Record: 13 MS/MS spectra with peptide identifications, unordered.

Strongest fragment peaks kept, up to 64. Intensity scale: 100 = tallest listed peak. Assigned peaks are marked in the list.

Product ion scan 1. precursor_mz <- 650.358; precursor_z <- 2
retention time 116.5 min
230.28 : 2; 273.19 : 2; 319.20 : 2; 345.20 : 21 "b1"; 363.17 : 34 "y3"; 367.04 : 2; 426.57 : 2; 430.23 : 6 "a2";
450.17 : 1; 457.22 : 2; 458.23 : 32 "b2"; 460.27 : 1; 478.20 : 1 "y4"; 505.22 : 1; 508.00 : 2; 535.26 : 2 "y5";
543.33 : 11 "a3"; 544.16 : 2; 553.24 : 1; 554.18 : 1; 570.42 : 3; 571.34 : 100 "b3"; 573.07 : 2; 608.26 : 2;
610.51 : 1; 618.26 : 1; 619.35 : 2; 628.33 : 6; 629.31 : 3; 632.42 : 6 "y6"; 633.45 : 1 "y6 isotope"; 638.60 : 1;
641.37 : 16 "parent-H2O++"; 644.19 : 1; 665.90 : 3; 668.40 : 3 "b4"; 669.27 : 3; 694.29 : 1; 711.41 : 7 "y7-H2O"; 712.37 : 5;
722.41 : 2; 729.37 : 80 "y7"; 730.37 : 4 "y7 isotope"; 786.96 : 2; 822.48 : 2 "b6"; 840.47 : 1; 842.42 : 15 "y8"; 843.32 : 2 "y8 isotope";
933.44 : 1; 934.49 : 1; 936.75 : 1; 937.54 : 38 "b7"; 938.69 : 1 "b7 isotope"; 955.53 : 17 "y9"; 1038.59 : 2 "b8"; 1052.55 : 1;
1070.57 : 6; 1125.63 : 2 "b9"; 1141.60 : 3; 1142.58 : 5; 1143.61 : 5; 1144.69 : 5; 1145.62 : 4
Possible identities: {"[TMT6plex]-DLLPPGDTSR": 0.99}
Theoretical neutral mass: 1298.7033 Da | Backbone bonds with an ion: 9 of 9

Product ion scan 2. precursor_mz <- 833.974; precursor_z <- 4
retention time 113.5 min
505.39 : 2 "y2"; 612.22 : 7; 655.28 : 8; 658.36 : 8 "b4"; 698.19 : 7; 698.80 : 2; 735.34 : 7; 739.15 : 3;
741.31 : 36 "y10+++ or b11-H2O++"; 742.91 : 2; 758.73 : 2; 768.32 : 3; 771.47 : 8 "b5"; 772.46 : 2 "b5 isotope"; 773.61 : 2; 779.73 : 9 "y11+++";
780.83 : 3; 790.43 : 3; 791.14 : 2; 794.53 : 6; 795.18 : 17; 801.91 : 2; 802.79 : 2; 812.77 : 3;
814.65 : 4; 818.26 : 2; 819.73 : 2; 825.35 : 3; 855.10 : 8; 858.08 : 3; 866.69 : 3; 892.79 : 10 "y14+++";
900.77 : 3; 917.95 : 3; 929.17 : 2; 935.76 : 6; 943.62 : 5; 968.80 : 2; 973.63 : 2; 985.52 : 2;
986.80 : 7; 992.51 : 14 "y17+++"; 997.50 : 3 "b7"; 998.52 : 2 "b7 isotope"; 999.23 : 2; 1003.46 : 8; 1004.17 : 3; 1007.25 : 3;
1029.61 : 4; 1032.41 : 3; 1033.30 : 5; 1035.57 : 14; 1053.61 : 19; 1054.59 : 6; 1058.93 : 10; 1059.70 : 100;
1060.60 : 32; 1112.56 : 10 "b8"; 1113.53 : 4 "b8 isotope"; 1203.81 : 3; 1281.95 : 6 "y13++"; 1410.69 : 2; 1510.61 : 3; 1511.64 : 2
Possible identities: {"[TMT6plex]-EGLELPEDEEEK[TMT6plex]K[TMT6plex]K[TMT6plex]QEEK[TMT6plex]": 0.99}
Theoretical neutral mass: 3331.8737 Da | Backbone bonds with an ion: 6 of 17

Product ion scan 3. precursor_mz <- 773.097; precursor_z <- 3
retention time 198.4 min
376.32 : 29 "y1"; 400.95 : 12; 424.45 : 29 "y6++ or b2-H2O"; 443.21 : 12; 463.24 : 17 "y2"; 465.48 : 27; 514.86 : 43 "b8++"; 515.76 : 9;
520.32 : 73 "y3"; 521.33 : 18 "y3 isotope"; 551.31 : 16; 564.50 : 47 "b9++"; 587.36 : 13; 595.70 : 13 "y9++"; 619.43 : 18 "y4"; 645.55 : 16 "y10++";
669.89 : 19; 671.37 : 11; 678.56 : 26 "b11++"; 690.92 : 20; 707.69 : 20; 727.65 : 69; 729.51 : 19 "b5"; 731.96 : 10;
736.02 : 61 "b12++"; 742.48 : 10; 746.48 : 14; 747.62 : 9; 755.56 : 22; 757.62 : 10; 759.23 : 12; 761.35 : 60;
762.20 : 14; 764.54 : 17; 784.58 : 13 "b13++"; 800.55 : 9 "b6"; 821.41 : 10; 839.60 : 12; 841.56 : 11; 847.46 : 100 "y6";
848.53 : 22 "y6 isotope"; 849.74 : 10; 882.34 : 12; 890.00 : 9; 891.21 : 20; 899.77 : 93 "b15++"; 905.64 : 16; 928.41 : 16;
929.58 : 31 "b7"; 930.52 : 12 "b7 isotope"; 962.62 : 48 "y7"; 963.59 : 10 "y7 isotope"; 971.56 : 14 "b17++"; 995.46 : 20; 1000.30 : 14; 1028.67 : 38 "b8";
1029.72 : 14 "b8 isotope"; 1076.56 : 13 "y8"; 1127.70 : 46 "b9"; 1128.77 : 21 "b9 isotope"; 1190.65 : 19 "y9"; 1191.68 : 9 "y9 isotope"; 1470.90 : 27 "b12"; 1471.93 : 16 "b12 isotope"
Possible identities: {"[TMT6plex]-LVTSVAEVVNNDPMVGSK[TMT6plex]": 0.99}
Theoretical neutral mass: 2316.2765 Da | Backbone bonds with an ion: 13 of 17

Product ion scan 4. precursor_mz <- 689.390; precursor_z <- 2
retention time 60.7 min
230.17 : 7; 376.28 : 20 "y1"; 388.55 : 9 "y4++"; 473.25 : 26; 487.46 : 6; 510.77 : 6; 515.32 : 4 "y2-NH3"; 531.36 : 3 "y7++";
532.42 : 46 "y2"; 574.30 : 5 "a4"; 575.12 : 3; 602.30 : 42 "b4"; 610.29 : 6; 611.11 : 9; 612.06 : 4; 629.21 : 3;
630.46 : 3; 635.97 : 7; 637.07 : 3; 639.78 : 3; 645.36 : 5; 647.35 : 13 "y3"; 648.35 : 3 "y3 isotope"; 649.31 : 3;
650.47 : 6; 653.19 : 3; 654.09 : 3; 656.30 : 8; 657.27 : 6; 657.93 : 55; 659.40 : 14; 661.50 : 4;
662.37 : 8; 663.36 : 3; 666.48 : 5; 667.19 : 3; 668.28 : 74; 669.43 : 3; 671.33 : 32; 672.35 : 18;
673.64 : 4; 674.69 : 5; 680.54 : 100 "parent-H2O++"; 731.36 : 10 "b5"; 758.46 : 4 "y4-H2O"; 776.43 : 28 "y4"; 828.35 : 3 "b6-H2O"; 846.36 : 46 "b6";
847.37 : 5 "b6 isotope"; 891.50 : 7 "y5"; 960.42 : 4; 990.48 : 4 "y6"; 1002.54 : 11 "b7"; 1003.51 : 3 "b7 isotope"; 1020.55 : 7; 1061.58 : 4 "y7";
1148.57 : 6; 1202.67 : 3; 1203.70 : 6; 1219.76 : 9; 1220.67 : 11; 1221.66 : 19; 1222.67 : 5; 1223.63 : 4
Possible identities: {"[TMT6plex]-SAVDEDRK[TMT6plex]": 0.99}
Theoretical neutral mass: 1376.7665 Da | Backbone bonds with an ion: 7 of 7

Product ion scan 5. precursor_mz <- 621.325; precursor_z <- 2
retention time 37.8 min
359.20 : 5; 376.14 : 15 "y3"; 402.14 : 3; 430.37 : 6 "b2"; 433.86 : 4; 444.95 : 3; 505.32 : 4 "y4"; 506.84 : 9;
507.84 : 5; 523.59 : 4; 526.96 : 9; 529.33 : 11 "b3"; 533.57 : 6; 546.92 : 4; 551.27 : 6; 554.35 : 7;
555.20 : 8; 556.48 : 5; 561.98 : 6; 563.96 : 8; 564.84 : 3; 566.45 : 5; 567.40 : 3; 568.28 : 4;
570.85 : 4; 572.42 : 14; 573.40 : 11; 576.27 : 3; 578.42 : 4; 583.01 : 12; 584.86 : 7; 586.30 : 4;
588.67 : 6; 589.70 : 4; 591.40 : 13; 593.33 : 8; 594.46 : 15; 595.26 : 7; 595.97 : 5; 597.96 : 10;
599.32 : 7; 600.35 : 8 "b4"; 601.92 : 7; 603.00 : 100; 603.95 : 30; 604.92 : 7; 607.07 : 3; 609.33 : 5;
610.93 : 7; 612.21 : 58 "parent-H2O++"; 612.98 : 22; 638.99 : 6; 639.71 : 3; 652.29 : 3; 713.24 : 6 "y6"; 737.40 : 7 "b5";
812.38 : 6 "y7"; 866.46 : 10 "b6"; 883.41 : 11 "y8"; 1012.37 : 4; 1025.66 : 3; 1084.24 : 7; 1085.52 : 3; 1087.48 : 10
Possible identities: {"[TMT6plex]-EAVAHESNR": 0.99}
Theoretical neutral mass: 1240.6363 Da | Backbone bonds with an ion: 6 of 8

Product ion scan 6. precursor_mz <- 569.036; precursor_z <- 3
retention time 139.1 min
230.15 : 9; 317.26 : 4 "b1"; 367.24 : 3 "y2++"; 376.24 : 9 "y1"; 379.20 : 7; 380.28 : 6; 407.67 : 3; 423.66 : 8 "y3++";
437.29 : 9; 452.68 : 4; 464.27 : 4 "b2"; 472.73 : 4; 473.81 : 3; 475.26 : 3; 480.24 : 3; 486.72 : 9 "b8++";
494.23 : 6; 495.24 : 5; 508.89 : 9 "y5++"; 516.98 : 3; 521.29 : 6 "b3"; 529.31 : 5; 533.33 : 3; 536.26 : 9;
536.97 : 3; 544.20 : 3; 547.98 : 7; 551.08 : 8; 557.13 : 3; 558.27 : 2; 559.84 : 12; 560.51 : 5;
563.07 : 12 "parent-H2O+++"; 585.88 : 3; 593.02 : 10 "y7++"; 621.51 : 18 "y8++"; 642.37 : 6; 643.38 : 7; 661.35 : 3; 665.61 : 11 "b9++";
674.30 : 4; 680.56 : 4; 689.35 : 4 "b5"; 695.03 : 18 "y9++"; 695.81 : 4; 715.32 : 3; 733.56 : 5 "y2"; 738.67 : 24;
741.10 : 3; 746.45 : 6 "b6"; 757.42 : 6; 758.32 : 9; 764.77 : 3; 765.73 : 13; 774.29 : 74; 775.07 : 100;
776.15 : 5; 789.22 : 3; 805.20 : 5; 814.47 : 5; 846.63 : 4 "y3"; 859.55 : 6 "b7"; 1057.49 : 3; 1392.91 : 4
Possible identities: {"[TMT6plex]-SFGPAGILK[TMT6plex]K[TMT6plex]": 0.99}
Theoretical neutral mass: 1704.0907 Da | Backbone bonds with an ion: 8 of 9

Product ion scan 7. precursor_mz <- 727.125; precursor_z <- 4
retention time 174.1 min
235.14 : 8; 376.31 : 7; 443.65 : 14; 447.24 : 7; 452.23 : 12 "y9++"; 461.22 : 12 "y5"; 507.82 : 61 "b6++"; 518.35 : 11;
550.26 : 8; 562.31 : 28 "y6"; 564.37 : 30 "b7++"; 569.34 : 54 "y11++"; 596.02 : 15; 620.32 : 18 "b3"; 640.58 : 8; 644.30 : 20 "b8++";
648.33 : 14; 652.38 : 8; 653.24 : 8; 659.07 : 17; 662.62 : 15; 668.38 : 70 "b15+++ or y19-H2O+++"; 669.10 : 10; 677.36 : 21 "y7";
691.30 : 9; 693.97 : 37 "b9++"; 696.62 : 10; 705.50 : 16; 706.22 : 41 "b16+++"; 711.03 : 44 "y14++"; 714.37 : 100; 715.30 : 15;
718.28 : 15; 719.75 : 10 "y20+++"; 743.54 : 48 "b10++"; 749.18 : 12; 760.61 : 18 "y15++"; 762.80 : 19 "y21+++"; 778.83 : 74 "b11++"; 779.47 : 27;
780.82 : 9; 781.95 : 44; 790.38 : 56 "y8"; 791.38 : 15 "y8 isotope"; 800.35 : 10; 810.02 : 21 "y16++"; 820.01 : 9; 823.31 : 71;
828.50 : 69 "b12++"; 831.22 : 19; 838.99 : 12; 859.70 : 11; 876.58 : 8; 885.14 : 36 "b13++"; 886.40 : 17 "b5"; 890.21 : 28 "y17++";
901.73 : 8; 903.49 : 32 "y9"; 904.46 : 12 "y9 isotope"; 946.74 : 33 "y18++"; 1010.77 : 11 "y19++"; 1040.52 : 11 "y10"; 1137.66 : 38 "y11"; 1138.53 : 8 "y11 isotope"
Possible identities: {"[TMT6plex]-TC[Carbamidomethyl]EEHQLC[Carbamidomethyl]VVAVLPHILDTGATGR": 0.99}
Theoretical neutral mass: 2904.4789 Da | Backbone bonds with an ion: 17 of 23

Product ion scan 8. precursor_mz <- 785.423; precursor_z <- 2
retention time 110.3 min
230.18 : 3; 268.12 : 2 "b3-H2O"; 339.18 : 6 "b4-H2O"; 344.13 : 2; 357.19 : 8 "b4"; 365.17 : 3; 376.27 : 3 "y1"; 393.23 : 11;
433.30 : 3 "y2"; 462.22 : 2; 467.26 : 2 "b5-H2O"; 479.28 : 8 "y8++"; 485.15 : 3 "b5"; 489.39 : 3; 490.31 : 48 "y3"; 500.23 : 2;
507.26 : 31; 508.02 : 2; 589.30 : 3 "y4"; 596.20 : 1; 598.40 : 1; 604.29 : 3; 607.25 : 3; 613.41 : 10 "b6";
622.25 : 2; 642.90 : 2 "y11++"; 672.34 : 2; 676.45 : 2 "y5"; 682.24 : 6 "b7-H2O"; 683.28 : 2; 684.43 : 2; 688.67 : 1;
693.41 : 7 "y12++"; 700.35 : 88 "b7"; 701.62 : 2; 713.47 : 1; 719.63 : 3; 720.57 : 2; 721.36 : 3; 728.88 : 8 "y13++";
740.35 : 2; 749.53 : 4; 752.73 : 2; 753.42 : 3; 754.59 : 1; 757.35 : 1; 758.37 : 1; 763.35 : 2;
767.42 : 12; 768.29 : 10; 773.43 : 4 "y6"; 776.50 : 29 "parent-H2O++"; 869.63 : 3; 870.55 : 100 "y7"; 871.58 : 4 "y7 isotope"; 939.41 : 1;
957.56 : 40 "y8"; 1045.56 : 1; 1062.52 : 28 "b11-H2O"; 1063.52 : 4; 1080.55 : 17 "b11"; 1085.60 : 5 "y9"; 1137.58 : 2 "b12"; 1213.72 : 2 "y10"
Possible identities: {"[Acetyl]-AATAQQSPPSVGGK[TMT6plex]": 0.99}
Theoretical neutral mass: 1568.8361 Da | Backbone bonds with an ion: 13 of 13

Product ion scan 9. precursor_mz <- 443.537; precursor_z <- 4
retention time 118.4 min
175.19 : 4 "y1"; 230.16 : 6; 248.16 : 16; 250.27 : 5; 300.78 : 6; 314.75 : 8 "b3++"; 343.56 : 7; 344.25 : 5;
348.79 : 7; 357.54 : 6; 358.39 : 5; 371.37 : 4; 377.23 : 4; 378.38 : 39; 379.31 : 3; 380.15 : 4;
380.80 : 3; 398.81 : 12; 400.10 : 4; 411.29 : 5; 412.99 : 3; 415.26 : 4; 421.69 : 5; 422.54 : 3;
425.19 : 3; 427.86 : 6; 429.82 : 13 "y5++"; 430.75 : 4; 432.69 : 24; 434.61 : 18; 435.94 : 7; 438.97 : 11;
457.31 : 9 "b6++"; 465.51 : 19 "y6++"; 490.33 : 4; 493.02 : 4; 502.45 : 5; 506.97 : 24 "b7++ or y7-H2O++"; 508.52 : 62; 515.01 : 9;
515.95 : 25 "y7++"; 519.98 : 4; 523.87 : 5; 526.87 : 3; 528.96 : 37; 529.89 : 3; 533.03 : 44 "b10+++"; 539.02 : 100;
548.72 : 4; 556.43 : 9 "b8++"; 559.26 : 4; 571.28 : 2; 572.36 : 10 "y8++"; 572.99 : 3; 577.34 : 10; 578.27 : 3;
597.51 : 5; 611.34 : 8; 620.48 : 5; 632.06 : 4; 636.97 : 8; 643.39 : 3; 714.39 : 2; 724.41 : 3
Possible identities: {"[TMT6plex]-IRELTAVVQK[TMT6plex]R": 0.99}
Theoretical neutral mass: 1770.1245 Da | Backbone bonds with an ion: 6 of 10

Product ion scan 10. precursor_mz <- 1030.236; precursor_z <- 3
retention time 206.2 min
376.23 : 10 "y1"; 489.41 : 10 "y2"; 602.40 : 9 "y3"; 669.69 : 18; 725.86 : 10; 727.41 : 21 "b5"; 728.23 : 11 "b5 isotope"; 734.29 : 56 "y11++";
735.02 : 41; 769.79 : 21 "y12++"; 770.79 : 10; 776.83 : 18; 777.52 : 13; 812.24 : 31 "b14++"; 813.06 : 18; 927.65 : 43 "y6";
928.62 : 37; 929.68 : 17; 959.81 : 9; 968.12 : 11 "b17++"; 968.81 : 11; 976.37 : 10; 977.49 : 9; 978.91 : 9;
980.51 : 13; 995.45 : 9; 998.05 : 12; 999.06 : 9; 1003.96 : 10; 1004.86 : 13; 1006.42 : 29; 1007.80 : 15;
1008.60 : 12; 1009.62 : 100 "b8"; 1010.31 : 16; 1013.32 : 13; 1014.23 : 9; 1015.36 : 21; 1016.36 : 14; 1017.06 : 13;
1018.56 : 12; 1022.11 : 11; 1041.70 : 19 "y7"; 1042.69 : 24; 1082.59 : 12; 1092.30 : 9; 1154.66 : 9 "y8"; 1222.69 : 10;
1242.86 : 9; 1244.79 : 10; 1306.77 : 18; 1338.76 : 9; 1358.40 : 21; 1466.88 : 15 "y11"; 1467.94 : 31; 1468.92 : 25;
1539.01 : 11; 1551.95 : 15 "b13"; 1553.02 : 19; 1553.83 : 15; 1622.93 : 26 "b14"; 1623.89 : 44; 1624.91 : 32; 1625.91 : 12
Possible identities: {"[TMT6plex]-QQGPSPQGSQLDVAPQSLNPEVLLK[TMT6plex]": 0.90}
Theoretical neutral mass: 3087.6970 Da | Backbone bonds with an ion: 10 of 24

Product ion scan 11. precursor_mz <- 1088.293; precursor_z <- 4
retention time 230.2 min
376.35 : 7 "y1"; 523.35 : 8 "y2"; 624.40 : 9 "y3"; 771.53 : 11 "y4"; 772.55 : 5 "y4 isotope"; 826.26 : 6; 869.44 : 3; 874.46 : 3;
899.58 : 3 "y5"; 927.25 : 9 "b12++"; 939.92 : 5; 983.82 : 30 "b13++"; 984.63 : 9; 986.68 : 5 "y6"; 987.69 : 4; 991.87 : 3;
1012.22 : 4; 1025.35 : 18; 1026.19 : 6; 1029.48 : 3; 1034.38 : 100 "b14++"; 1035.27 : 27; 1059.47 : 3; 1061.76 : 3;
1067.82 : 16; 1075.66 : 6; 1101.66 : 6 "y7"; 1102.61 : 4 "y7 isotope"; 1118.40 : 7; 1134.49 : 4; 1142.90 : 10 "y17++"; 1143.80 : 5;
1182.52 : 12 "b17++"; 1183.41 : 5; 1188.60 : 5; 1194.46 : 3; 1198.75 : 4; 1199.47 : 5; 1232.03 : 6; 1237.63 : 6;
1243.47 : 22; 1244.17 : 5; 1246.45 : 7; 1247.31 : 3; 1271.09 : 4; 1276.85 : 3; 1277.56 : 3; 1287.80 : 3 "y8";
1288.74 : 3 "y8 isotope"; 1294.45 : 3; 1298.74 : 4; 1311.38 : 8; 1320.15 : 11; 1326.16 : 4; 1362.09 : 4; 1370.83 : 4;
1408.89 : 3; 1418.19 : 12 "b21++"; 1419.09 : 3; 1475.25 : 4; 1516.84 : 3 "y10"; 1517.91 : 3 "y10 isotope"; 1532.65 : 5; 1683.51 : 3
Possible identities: {"[TMT6plex]-EALK[TMT6plex]DEYDDLSDLTPAQQETLNDWDSQFTFK[TMT6plex]": 0.99}
Theoretical neutral mass: 4349.1472 Da | Backbone bonds with an ion: 13 of 30

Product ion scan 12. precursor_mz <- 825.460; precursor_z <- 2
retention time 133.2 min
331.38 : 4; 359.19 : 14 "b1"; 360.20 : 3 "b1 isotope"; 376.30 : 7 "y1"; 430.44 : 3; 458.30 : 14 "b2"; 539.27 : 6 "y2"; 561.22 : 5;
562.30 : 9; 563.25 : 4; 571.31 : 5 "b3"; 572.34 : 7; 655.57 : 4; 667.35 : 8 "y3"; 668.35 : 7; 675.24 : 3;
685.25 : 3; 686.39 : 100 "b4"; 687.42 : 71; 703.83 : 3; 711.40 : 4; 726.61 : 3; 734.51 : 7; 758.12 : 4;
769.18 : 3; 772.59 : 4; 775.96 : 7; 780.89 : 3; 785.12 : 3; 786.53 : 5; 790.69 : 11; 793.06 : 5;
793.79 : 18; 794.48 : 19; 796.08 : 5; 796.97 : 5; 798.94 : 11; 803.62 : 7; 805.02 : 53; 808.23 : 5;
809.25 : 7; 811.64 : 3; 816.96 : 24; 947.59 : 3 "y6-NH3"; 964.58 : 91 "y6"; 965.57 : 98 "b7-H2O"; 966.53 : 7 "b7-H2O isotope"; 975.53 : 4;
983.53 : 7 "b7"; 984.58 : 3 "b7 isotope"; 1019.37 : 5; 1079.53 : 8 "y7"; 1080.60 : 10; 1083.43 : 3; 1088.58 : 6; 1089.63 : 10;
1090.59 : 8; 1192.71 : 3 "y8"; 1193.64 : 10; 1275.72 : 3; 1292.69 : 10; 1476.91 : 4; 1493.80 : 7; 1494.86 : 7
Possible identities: {"[TMT6plex]-EVLDPAEQYK[TMT6plex]": 0.99}
Theoretical neutral mass: 1648.9078 Da | Backbone bonds with an ion: 7 of 9

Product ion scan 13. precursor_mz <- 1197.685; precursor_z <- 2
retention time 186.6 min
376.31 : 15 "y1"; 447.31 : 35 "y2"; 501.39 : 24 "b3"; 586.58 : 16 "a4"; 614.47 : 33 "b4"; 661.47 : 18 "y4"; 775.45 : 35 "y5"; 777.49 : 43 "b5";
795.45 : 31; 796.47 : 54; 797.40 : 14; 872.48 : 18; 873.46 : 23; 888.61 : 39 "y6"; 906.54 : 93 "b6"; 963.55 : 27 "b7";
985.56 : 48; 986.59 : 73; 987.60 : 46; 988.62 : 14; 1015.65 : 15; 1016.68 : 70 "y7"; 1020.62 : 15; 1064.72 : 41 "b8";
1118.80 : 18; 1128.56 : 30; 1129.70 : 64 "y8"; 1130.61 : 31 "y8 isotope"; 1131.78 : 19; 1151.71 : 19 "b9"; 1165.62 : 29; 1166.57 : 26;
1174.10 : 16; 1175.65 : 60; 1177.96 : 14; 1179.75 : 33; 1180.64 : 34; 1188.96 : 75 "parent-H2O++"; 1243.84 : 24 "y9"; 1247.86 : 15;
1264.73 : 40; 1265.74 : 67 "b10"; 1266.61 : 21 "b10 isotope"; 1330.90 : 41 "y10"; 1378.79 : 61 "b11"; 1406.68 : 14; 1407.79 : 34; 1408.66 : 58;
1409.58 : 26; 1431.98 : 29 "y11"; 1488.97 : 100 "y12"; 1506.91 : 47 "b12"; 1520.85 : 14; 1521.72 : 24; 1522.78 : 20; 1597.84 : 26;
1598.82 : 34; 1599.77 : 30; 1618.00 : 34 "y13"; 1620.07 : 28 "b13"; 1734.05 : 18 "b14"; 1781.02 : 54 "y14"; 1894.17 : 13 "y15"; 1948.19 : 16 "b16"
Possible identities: {"[TMT6plex]-IGTIYEGTSNIQLNTIAK[TMT6plex]": 0.99}
Theoretical neutral mass: 2393.3572 Da | Backbone bonds with an ion: 14 of 17

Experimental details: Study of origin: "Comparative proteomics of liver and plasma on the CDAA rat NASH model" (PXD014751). The sample was sourced from Rattus norvegicus. Recorded for this sample: strain: Han Wistar (RjHan:WI); time: 12 weeks on diet; diet: CDAA and CSAA animals mixed in one TMT plex. Proteins were proteolysed with trypsin. Spectra from Orbitrap Fusion Lumos, fragmentation method CID. Fragment m/z values are accurate only to about 0.5.